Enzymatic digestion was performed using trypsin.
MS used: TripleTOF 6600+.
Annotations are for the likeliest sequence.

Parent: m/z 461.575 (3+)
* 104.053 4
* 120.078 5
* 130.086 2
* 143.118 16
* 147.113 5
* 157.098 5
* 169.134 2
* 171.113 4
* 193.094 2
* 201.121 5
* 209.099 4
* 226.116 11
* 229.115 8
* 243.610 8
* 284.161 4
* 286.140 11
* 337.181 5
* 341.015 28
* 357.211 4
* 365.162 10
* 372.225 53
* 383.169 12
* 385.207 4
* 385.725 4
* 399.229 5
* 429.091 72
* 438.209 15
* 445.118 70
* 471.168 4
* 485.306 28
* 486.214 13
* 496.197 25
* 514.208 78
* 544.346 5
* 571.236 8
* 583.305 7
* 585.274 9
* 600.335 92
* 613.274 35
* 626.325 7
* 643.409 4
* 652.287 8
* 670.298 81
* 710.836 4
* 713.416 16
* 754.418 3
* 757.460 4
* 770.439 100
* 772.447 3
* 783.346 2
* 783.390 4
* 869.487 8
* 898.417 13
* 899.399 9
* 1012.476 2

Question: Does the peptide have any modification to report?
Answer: No, none.

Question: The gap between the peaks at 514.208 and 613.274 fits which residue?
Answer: Measured gap 99.066 versus residue mass 99.068: a match to valine (V).

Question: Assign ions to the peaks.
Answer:
y1: 147.113
y3: 372.225
y4: 485.306
y5: 600.335
y6: 713.416
y6(2+): 357.211
y7: 770.439
y7(2+): 385.725
b4: 383.169
b5: 514.208
b6: 613.274
b7: 670.298
b8: 783.390
b9: 898.417
y1-17: 130.086
y5-17: 583.305
b4-18: 365.162
b5-18: 496.197
b7-18: 652.287
a5: 486.214
GL-28 internal: 143.118
VG internal: 157.098
GL internal: 171.113
GLD internal: 286.140
VGLD internal: 385.207
imm(M): 104.053

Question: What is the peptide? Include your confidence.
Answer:
1) AHSSMVGLDLPQK (99%)
Likely also present: TRPDGVNVINIGK/3 at m/z 461.60, with y5 544.346, b6 626.325, y6 643.409, y7 757.460